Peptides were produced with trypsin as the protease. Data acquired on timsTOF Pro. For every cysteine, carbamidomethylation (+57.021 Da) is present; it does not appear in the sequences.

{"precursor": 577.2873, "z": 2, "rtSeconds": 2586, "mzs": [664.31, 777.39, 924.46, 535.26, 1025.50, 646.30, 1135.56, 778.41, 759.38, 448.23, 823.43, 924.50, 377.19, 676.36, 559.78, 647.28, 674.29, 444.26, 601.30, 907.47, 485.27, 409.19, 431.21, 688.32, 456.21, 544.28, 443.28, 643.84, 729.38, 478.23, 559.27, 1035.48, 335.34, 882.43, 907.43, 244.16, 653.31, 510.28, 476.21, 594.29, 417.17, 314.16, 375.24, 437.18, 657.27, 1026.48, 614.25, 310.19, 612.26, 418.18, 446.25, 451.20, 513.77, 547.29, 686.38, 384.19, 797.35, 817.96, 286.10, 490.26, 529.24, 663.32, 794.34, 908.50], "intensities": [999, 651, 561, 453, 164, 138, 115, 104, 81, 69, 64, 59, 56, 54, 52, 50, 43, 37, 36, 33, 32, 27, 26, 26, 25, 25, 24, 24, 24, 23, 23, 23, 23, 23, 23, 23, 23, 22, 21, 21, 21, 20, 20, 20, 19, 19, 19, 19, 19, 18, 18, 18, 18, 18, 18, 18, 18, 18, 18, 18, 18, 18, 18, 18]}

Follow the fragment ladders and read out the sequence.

Neutral mass 1152.560 Da (precursor m/z 577.2873, 2+).

y series, C-terminal residue first, counted from water plus a proton (19.018):
y? 448.23: +429.21 = a stretch of undetermined residues
y? 535.26: +87.03 = S
y? 664.31: +129.05 = E
y? 777.39: +113.08 = L/I
y? 924.46: +147.07 = F
y? 1025.50: +101.04 = T
Subtract the last y ion from the whole peptide (MH+): 128.07 = Q

These singly charged ions give only part of the sequence: QTFLES[429.21]. Mass does not tell L from I, so L stands for either.

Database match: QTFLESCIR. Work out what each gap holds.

C(cam)IR weighs 429.216, for the gap of 429.21.
Its calculated mass is 1152.560 Da, and the precursor gives 1152.560.

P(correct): 99%
Marked peaks: {"y3-NH3": 431.21, "y3": 448.23, "b4": 490.26, "y4": 535.26, "b5-H2O": 601.30, "y5-H2O": 646.30, "y5-NH3": 647.28, "y5": 664.31, "b6-H2O": 688.32, "y6-H2O": 759.38, "y6": 777.39, "y7-NH3": 907.43, "y7": 924.46, "y8": 1025.50}